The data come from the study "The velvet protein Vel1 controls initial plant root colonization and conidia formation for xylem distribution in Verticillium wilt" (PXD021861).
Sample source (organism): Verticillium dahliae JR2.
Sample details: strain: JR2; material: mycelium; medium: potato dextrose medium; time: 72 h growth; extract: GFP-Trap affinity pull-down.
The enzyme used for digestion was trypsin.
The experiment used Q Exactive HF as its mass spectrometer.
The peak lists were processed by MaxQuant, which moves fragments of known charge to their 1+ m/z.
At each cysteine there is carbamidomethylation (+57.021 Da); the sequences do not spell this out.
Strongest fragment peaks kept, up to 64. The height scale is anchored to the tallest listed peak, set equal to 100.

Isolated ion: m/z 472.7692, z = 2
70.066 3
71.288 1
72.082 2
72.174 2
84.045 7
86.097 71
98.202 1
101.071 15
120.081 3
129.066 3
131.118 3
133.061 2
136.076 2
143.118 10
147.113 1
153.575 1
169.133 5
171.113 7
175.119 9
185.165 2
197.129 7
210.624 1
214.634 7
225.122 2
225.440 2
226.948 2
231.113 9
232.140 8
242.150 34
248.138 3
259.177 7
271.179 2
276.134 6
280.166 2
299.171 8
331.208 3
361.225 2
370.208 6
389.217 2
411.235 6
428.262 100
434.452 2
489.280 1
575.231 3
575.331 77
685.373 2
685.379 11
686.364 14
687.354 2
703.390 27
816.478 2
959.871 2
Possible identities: no peptide assigned
Observed mass: 943.524 Da